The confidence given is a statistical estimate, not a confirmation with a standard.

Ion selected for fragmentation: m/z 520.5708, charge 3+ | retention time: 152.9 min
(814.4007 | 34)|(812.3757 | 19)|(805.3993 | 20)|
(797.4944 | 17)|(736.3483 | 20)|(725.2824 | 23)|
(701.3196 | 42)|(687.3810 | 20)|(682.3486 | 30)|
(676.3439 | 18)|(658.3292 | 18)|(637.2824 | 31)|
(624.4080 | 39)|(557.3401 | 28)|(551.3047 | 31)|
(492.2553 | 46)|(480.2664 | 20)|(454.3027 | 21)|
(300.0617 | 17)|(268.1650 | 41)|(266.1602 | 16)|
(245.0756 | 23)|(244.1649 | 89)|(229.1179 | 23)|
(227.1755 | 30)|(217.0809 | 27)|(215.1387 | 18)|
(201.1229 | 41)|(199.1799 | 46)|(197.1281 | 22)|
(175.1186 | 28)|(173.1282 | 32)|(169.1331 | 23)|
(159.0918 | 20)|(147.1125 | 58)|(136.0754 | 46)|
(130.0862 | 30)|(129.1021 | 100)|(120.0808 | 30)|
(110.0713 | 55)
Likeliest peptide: DAHSQGEVVSC[Carboxymethyl]LEK
How sure: fairly high
Could also be: none
PTMs: carboxymethylation on C11
Molecular formula: C63H102N18O26S
Error: -1.8 ppm
Share of listed intensity explained: 25%
Backbone bonds with an ion: 4 of 13
Measured neutral mass: 1558.691 Da
Order not fixed by the main ion series: D1-E7, S10-E13
Labelled peaks: 147.1125 -> y1 +K | 637.2824 -> y5 | 736.3483 -> y6 +V | 725.2824 -> b7 | 129.1021 -> y1-H2O | 130.0862 -> y1-NH3 | 110.0713 -> imm. H

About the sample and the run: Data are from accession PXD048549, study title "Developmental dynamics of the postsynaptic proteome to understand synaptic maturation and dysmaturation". The study covers Callithrix jacchus and Mus musculus. Sample conditions: health: normal; time: adult; extract: postsynaptic density fraction. Digestion protease: trypsin. Instrument and fragmentation method: Q Exactive HF-X, HCD.